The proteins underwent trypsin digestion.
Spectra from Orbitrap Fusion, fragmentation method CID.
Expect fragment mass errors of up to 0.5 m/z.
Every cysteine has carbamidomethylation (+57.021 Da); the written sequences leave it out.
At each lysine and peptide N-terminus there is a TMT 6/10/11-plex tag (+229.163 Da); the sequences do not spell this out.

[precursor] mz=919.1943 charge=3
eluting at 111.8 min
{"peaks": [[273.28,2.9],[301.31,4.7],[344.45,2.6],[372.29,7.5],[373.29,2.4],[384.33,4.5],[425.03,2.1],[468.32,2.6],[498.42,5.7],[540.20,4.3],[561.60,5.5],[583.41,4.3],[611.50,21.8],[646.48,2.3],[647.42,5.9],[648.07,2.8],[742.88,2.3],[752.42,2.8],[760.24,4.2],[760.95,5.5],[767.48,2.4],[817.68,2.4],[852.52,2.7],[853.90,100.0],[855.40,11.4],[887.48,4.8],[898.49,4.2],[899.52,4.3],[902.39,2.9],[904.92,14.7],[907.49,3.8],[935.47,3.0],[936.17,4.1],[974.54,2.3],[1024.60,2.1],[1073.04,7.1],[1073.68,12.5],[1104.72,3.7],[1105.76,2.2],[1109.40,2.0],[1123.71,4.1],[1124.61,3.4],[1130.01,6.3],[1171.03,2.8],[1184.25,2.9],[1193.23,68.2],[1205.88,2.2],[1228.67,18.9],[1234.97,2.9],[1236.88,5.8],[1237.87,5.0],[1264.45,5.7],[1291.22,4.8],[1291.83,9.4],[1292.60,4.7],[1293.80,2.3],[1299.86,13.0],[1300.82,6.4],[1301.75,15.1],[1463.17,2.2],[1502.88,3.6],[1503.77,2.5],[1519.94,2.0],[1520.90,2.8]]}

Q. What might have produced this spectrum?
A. AAPAAPTGSVALPEATPQEIRPILR (0.99)

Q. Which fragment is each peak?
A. 273.28 is a1 | 301.31 is b1 | 372.29 is b2 | 373.29 is b2 iso1 | 498.42 is y4 | 611.50 is b5 | 852.52 is y15 2+ | 1104.72 is y9-NH3 | 1123.71 is b11 | 1124.61 is b11 iso1 | 1205.88 is y10-NH3 | 1228.67 is y24 2+ | 1234.97 is b23 2+ | 1236.88 is b12 | 1237.87 is b12 iso1 | 1502.88 is y13-NH3 | 1503.77 is y13-NH3 iso1 | 1519.94 is y13

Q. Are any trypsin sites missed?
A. No, none.

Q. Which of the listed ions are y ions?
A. y4, y13, y15 and y24.

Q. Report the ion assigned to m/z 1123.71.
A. The peak at m/z 1123.71 is b11: the first 11 residues (AAPAAPTGSVA), charge 1+.